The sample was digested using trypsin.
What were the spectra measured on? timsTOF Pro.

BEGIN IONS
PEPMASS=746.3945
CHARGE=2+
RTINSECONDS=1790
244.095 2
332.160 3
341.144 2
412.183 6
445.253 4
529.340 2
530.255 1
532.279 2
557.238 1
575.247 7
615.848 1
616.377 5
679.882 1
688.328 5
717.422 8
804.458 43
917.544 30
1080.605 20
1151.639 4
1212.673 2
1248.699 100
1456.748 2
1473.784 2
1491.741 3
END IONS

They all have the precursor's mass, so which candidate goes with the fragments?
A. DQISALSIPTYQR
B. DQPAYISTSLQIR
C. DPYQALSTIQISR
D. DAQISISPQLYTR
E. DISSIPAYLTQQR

Candidate B.

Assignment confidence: 99%
Interpreted peaks:
mz,ion
244.095,b2
332.160,internal PAY
341.144,b3
412.183,b4
529.340,y4
532.279,internal PAYIS
557.238,b5-18
575.247,b5
615.848,y11-18^2
616.377,y5
679.882,y12-18^2
688.328,b6
717.422,y6
804.458,y7
917.544,y8
1080.605,y9
1151.639,y10
1248.699,y11